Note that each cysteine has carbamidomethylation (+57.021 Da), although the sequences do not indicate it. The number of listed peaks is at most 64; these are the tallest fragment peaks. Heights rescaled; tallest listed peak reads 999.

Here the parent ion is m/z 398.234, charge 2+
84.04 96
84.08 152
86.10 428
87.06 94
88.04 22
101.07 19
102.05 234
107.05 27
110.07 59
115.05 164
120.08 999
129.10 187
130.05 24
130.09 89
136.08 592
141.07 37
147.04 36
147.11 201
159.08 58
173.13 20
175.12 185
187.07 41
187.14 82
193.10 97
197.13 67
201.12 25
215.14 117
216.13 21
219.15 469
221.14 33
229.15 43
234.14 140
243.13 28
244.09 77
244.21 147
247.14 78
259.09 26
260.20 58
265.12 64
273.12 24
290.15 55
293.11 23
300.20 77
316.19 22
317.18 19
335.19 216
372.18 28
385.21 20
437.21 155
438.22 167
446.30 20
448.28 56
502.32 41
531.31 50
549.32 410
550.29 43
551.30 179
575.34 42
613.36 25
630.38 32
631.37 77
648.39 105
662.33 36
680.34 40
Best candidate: FVTLTSK (almost certain)
Chemical formula: C37H62N8O11 | Monoisotopic mass: 794.4538 Da | Bond coverage: 6 of 6 | From protein: Ras GTPase-activating protein, putative (EHI_182780, C4LV59) | Residues: 452-458 | Species: Entamoeba histolytica | Order not shown by the fragments: none
Fragment matches:
immonium K-NH3 84.08
immonium L/I 86.10
immonium F 120.08
y1-H2O 129.10
y1-NH3 130.09
y1 147.11
internal VT-CO 173.13
internal TL-CO 187.14
internal TL-H2O 197.13
internal VT 201.12
internal TL 215.14
y2-H2O 216.13
a2 219.15
y2 234.14
b2 247.14
y6-NH3^2 316.19
y3-H2O 317.18
y3 335.19
y4 448.28
y5-H2O 531.31
y5 549.32
y6-H2O 630.38
y6-NH3 631.37
y6 648.39

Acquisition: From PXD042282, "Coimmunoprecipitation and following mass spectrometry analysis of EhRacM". The sample under study is from Entamoeba histolytica HM-1:IMSS. Protease: trypsin. The peptides were measured on Orbitrap Fusion Lumos.